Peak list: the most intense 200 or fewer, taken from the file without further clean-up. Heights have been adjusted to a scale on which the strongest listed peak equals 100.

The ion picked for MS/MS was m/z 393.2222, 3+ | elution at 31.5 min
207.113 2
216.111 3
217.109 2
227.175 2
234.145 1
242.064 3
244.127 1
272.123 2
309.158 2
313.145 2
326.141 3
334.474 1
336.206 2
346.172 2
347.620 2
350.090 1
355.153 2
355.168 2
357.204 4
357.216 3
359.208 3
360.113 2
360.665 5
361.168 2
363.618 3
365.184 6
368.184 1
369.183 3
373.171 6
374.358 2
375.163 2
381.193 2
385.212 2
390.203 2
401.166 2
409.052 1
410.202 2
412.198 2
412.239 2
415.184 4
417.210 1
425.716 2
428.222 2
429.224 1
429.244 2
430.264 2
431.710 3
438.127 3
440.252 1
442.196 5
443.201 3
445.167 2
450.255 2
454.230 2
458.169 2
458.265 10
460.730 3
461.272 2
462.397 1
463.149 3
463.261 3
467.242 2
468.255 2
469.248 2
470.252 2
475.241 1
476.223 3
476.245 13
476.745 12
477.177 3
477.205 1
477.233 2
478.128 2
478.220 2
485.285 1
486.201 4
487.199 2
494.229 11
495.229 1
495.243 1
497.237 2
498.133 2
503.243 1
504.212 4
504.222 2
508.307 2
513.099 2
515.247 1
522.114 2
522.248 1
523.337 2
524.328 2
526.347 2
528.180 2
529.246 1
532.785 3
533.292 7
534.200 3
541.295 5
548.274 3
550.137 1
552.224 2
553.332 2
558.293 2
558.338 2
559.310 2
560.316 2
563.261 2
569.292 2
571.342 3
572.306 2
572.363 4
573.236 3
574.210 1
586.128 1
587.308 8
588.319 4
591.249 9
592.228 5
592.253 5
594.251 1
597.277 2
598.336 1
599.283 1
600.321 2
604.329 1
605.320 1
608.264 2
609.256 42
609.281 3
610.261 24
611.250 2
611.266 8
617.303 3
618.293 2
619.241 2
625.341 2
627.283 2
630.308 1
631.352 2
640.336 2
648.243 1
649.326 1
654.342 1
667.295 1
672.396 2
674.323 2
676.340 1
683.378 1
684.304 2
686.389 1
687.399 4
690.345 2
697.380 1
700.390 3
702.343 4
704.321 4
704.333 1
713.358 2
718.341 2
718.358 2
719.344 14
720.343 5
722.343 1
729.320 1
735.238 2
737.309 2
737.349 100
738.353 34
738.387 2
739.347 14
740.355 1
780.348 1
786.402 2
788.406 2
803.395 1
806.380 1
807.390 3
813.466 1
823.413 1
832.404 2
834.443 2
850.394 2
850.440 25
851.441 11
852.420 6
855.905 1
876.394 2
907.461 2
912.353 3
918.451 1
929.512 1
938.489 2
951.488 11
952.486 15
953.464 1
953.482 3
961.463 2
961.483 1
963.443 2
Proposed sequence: LITLKDEMSK
Estimated probability: 99%
Could also be: none
PTMs: none | Calculated mass: 1176.6424 Da | Explained intensity: 51% | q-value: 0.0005 | Residues the ladder does not order: S9-K10
Peak annotations: b2 at 227.18; y2 at 234.15; internal KD at 244.13; internal LKD at 357.22; y6-NH3²⁺ at 360.67; y6-NH3²⁺ iso1 at 361.17; y3 at 365.18; y6²⁺ at 369.18; internal KDE at 373.17; y7-NH3²⁺ at 417.21; y7²⁺ at 425.72; internal TLKD at 458.27; internal DEMS at 463.15; y8-H2O²⁺ at 467.24; y4-H2O at 476.22; y8²⁺ at 476.25; y8²⁺ iso1 at 476.75; y4-NH3 at 477.21; y4 at 494.23; y4 iso1 at 495.23; internal KDEM at 504.21; y9²⁺ at 532.79; y5-H2O at 591.25; y5-NH3 at 592.23; y5-H2O iso1 at 592.25; y5 at 609.26; y5 iso1 at 610.26; y5 iso2 at 611.27; y6-H2O at 719.34; y6-H2O iso1 at 720.34; y6 at 737.35; y6 iso1 at 738.35; b7 at 813.47; y7 at 850.44; y7 iso1 at 851.44; y8 at 951.49

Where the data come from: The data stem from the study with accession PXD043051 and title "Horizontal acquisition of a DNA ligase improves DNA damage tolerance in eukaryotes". Material from Adineta vaga was analysed. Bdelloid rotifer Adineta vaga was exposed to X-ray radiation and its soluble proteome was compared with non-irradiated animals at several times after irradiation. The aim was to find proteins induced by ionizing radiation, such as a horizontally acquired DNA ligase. Recorded for this sample: material: whole animal soluble protein extract. The protein sample was treated with trypsin for digestion. The spectra were recorded on timsTOF Pro.